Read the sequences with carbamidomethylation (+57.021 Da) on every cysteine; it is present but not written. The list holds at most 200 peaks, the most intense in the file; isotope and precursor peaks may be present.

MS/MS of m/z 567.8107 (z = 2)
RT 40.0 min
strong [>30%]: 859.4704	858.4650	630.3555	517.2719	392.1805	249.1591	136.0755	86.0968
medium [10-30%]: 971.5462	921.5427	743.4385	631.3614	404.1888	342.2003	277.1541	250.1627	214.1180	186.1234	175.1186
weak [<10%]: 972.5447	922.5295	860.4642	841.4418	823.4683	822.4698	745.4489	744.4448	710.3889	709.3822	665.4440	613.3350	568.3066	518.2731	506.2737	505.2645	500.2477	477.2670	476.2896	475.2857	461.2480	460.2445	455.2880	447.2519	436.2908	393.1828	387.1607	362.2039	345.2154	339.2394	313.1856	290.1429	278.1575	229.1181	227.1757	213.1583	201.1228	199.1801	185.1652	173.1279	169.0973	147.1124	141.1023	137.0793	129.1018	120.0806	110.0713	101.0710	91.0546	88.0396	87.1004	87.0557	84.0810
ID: YLDLILNDR (0.99)
PTMs: none | Chemical formula: C51H83N13O16 | Theoretical neutral mass: 1133.6081 Da | Matched intensity: 85% | Protein: Lysine--tRNA ligase (NEZAVI_LOCUS6027, A0A9P0H5M2) | Protein's organism: Nezara viridula | Observed mass: 1133.607 Da
Ions assigned: 86.0968 is Imm-L/I | 87.0557 is Imm-N | 87.1004 is Imm-L/I 13C | 88.0396 is Imm-D | 136.0755 is Imm-Y | 137.0793 is Imm-Y 13C | 175.1186 is y1 | 199.1801 is int. LI-CO | 201.1228 is int. LD-CO | 227.1757 is int. LI | 229.1181 is int. LD | 249.1591 is a2 | 250.1627 is a2 13C | 277.1541 is b2 | 278.1575 is b2 13C | 290.1429 is y2 | 342.2003 is int. LDL | 387.1607 is y3-NH3 | 392.1805 is b3 | 393.1828 is b3 13C | 404.1888 is y3 | 455.2880 is int. LDLI | 477.2670 is a4 | 500.2477 is y4-NH3 | 505.2645 is b4 | 517.2719 is y4 | 518.2731 is y4 13C | 613.3350 is y5-NH3 | 630.3555 is y5 | 631.3614 is y5 13C | 743.4385 is y6 | 744.4448 is y6 13C | 745.4489 is y6 13C2 | 841.4418 is y7-NH3 | 858.4650 is y7 | 859.4704 is y7 13C | 971.5462 is y8 | 972.5447 is y8 13C

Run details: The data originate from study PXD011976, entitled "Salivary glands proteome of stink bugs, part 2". The sample material stems from Nezara viridula. Recorded for this sample: material: salivary glands; sex and stage: mature female; extract: soluble protein extract, trypsin digest. The digestion used trypsin. Instrument | Q Exactive Plus.